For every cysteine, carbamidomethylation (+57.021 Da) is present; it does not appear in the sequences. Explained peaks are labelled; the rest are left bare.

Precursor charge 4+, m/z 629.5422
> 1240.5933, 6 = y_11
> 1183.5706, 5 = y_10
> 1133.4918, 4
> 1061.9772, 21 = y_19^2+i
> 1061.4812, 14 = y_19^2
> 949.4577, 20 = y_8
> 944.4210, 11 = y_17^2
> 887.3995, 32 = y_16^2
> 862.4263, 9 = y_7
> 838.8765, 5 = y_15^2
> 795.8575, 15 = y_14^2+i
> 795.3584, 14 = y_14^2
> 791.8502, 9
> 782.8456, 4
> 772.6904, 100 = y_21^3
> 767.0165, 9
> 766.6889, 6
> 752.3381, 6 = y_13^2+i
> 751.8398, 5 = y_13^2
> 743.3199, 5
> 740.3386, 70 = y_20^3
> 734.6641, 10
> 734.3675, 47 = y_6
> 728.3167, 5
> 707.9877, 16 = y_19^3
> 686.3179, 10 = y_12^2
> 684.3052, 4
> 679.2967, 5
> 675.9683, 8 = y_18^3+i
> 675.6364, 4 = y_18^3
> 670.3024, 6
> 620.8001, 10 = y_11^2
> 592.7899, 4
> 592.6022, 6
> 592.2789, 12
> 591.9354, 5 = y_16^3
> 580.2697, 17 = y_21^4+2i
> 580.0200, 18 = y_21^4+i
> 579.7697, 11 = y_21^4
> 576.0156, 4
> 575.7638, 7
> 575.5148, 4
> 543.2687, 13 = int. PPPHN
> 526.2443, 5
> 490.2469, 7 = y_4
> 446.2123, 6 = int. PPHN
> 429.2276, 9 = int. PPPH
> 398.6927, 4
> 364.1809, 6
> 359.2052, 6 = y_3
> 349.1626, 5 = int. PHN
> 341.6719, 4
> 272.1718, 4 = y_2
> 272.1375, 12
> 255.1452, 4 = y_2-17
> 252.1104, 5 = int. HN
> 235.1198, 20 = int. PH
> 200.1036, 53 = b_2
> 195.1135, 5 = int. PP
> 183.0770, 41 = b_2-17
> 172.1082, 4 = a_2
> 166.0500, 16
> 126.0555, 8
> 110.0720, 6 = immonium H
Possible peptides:
#1 AQPPPHNPSSMMGPHSQPFMSPR (0.99)
Modifications: none
Molecular formula: C108H163N33O31S3
Calculated monoisotopic mass: 2514.1355 Da
Matched intensity: 81%
From protein: Single-stranded DNA-binding protein 3 (SSBP3, Q9BWW4)
Neutral mass: 2514.140 Da
Residues the ladder does not order: A1-Q2, P14-H15, P18-F19, P22-R23

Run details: The sample under study is from Homo sapiens. Precursors were fragmented using HCD.